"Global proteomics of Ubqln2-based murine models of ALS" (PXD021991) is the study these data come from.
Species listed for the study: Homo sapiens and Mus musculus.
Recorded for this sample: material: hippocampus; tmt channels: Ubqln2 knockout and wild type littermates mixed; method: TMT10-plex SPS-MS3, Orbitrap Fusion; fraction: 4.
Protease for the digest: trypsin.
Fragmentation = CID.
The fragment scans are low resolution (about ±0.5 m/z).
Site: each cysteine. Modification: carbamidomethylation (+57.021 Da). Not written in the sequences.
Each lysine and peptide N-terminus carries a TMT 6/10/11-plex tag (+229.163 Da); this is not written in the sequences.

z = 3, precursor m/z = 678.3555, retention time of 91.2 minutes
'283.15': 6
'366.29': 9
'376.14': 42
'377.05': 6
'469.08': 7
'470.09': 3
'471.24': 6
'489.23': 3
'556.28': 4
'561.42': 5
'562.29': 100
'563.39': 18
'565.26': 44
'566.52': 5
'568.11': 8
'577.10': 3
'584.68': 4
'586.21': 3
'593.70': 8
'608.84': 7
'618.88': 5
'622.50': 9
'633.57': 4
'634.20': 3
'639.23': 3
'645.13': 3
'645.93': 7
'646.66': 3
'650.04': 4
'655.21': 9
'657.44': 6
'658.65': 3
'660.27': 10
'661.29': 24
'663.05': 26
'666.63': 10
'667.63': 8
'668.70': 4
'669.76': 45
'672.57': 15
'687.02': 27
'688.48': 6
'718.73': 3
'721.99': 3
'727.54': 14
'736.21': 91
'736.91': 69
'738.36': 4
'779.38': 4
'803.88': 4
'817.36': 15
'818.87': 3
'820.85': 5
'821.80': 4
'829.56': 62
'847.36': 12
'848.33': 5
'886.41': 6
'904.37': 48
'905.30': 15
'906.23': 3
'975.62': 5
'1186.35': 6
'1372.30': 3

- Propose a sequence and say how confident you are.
  QLGCESPGQGEVWK
Chance of being right: 0.99

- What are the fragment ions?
  y1 376.14
y1 isotope 377.05
b2 471.24
y8-H2O++ 556.28
y2 562.29
y2 isotope 563.39
y8++ 565.26
b9-H2O++ 584.68
b9++ 593.70
y9++ 608.84
b10++ 622.50
a4 660.27
y3 661.29
parent-H2O+++ 672.57
b11++ 687.02
b12-H2O++ 727.54
b12++ 736.21
b5 817.36
b13++ 829.56
y5 847.36
y5 isotope 848.33
b6-H2O 886.41
b6 904.37
b6 isotope 905.30
b9 1186.35

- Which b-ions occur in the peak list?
  b2, b5, b6, b9, b10, b11, b12 and b13.